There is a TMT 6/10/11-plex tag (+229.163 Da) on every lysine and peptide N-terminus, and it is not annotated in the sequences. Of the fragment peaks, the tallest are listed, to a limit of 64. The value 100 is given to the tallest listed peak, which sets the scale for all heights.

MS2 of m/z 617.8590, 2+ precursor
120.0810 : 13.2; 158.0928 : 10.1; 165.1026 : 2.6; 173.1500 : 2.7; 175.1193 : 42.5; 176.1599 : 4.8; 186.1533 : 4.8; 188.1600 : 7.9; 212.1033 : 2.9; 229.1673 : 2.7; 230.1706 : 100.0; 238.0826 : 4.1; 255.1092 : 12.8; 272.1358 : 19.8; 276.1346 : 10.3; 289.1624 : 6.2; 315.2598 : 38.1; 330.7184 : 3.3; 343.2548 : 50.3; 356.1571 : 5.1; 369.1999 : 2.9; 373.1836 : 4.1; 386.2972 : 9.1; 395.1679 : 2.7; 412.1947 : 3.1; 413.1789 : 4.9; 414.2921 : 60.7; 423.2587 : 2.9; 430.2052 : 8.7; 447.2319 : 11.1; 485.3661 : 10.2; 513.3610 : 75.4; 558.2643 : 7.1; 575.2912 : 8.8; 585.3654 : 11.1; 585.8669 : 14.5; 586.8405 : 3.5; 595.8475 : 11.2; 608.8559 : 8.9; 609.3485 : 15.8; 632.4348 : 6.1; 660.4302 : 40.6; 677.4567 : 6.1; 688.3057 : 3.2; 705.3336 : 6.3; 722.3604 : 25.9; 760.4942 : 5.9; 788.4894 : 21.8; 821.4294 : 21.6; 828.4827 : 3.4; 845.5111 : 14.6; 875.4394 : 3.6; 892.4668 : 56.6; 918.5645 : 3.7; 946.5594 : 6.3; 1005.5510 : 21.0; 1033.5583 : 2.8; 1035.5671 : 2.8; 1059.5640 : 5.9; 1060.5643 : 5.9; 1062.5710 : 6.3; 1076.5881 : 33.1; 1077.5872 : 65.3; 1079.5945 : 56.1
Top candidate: LAVFQGTNR
Conf.: 0.99
Runners-up: none
Chemical formula: C52[13C]4H92N15[15N]O15
Error: +0.2 ppm
Bond coverage: 8 of 8
Precursor neutral mass: 1233.703 Da
Annotation:
120.0810  immonium F
158.0928  y1-NH3
175.1193  y1
230.1706  intact tag
272.1358  y2-NH3
276.1346  int FQ
289.1624  y2
315.2598  a1
343.2548  b1
373.1836  y3-NH3
386.2972  a2
414.2921  b2
430.2052  y4-NH3
447.2319  y4
485.3661  a3
513.3610  b3
558.2643  y5-NH3
575.2912  y5
608.8559  prec-H2O 2+
609.3485  prec-NH3 2+
632.4348  a4
660.4302  b4
705.3336  y6-NH3
722.3604  y6
760.4942  a5
788.4894  b5
821.4294  y7
828.4827  b6-NH3
845.5111  b6
875.4394  y8-NH3
892.4668  y8
918.5645  a7
946.5594  b7

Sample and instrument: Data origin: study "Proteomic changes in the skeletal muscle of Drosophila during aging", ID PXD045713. Sample origin: Drosophila melanogaster. Recorded for this sample: run type: fraction series; strain: w1118; material: thorax (skeletal muscle), male; mixed conditions: age 1 week and 8 weeks; fraction: 13. Protease used: trypsin. Acquired on Orbitrap Fusion with HCD.